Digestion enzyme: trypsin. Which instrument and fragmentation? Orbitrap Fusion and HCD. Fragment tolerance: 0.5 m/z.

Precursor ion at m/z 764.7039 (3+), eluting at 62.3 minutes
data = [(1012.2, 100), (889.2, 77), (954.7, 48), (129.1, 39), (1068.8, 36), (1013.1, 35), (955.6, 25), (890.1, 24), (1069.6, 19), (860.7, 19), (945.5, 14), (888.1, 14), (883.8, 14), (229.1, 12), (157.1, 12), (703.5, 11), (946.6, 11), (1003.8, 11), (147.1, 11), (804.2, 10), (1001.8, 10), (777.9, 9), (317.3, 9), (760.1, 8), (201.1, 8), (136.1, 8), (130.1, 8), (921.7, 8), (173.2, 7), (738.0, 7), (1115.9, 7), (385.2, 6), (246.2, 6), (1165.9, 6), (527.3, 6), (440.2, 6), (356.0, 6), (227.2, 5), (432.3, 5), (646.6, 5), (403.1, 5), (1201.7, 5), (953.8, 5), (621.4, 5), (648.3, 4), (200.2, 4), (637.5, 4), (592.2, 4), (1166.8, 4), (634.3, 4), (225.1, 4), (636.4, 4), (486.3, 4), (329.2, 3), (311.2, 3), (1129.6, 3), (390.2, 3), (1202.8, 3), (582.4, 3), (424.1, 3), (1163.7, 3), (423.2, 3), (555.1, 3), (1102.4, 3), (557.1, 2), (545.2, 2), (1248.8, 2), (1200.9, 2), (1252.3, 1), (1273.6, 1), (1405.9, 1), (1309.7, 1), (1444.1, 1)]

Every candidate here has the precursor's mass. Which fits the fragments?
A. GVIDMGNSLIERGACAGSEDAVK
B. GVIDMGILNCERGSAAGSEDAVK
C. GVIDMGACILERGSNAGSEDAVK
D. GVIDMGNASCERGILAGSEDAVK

Final answer: A, GVIDMGNSLIERGACAGSEDAVK. The number of matched b and y ions is 20 for A, 14 for B, 14 for C and 12 for D.

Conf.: 0.99
Fragment assignments: {"y1": 147.1, "y2": 246.2, "y3": 317.3, "y4": 432.3, "y6": 648.3, "y9^2": 440.2, "y12": 1163.7, "y12^2": 582.4, "y14^2": 703.5, "y15^2": 760.1, "y17^2": 860.7, "y18^2": 889.2, "y19^2": 954.7, "y20^2": 1012.2, "y21^2": 1068.8, "b2": 157.1, "b4": 385.2, "b11": 1129.6, "y2-NH3": 229.1, "y19-H2O^2": 945.5, "a6": 545.2, "a2 or y1-H2O": 129.1}